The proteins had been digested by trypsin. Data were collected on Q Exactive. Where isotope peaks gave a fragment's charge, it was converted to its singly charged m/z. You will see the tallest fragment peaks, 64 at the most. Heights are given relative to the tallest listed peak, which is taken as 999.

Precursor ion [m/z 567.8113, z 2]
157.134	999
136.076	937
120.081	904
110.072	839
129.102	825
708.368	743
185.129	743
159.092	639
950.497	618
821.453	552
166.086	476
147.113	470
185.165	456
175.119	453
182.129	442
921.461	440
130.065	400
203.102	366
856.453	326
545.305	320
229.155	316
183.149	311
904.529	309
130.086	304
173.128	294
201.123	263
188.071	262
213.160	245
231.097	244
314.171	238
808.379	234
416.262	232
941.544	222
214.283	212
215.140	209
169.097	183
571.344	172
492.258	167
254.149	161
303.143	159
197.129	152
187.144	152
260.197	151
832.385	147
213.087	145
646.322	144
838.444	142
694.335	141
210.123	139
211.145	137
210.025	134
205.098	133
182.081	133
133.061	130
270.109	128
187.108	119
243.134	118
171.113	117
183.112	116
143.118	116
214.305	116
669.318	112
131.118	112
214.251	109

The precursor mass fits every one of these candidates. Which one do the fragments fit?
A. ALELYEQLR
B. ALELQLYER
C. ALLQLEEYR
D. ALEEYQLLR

ALELYEQLR, choice A. Matched b and y ion counts: 8 for A, 6 for B, 3 for C and 5 for D.

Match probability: 0.99
Explained peaks: 136.08 (imm. Y) | 157.13 (a2) | 175.12 (y1) | 185.13 (b2) | 314.17 (b3) | 416.26 (y3) | 545.31 (y4) | 708.37 (y5) | 821.45 (y6) | 950.50 (y7)